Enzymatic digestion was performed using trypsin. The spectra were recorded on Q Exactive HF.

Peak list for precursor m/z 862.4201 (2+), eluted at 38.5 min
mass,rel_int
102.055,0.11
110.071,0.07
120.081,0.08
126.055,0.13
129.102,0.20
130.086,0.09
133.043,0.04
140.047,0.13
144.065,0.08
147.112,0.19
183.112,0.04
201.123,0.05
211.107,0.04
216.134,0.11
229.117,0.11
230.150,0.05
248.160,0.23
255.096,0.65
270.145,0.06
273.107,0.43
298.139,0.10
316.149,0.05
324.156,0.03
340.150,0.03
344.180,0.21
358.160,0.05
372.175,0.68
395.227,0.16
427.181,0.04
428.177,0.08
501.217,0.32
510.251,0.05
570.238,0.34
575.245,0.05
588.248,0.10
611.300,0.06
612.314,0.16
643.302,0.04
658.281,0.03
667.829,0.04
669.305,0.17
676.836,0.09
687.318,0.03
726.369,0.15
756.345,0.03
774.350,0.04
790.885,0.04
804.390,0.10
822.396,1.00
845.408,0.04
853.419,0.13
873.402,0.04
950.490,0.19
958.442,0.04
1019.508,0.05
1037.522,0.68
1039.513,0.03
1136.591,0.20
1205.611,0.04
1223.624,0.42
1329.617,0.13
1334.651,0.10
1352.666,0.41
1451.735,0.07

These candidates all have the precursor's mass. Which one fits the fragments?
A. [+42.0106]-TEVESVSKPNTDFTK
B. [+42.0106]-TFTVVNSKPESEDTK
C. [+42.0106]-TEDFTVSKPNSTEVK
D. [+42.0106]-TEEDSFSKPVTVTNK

[+42.0106]-TEVESVSKPNTDFTK, candidate A. b and y ion matches: 24 for A, 4 for B, 6 for C and 6 for D.

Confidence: 99%
Fragment matches: imm(E) at 102.055; imm(F) at 120.081; y1-H2O at 129.102; y1-NH3 at 130.086; b1 at 144.065; y1 at 147.112; internal EV-CO at 201.123; internal EV-H2O at 211.107; internal SK at 216.134; internal EV at 229.117; y2-H2O at 230.150; y2 at 248.160; b2-H2O at 255.096; b2 at 273.107; internal VES-H2O at 298.139; internal VES at 316.149; internal EVE-H2O at 340.150; a3 at 344.180; internal EVE at 358.160; b3 at 372.175; y3 at 395.227; internal PNTD at 428.177; b4 at 501.217; y4 at 510.251; b5-H2O at 570.238; internal PNTDF at 575.245; b5 at 588.248; y5 at 611.300; y11++ at 612.314; y12-H2O++ at 667.829; b6-H2O at 669.305; y12++ at 676.836; b6 at 687.318; y13++ at 726.369; b7-H2O at 756.345; b7 at 774.350; y14++ at 790.885; y7-H2O at 804.390; y7 at 822.396; precursor-H2O++ at 853.419; y8 at 950.490; y9-H2O at 1019.508; y9 at 1037.522; y10 at 1136.591; y11-H2O at 1205.611; y11 at 1223.624; b12 at 1329.617; y12-H2O at 1334.651; y12 at 1352.666; y13 at 1451.735